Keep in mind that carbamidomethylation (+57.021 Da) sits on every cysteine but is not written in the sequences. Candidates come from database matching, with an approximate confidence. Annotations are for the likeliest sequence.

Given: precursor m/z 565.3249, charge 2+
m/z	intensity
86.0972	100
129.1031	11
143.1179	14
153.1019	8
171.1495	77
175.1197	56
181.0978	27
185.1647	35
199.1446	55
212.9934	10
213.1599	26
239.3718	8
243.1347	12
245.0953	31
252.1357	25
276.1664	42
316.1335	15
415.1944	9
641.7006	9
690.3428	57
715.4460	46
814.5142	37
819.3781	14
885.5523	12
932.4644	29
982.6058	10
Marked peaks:
175.12  y(1) +R
715.45  y(6)
814.51  y(7) +V
885.55  y(8) +A
982.61  y(9) +P
245.10  b(2) +M(ox)P
316.13  b(3) +A
181.10  b(2)-CH4SO
252.14  b(3)-CH4SO
185.16  internal LV-CO
213.16  internal LV
243.13  internal EL
86.10  immonium L/I
Peptide: M(ox)PAVAELVKR, 99%
Mods: oxidation on M1; Elemental formula: C49H88N14O14S; Precursor mass error: +2.4 ppm; Share of listed intensity explained: 56%; Backbone bonds with an ion: 5 of 9; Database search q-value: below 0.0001

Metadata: Sample: Microbacterium sp. LEw-1055. Conditions of this sample: strain: Viu22. Digestion enzyme: trypsin. The spectra were recorded on Q Exactive HF.